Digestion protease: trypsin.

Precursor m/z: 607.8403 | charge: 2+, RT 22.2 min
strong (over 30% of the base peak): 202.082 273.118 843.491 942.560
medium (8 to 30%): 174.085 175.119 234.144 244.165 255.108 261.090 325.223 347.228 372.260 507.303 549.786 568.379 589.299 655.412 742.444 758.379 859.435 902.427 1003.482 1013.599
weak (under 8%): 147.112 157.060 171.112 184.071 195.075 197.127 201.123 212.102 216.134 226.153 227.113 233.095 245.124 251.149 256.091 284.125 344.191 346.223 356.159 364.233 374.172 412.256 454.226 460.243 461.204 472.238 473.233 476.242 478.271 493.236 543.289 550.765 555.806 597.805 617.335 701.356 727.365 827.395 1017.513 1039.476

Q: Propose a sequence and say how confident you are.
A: NSAVTSSPVKPK
Reliability: firm

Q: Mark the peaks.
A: y1 at 147.112, int AV at 171.112, a2 at 174.085, b2-H2O at 184.071, int PV at 197.127, int VT at 201.123, b2 at 202.082, y2-H2O at 226.153, y2 at 244.165, a3 at 245.124, b3-H2O at 255.108, b3-NH3 at 256.091, b3 at 273.118, int PVK at 325.223, y3 at 372.260, int SPVK at 412.256, b5 at 473.233, y10++ at 507.303, y5 at 568.379, y6 at 655.412, y7 at 742.444, y8 at 843.491, y9 at 942.560, y10 at 1013.599

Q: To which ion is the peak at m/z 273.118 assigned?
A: That's b3 at m/z 273.118, in other words the first 3 residues (NSA), charge 1+.

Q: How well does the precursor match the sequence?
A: We calculate m/z 607.8406, so the error is -0.5 ppm.

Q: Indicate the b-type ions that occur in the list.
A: b2, b3 and b5.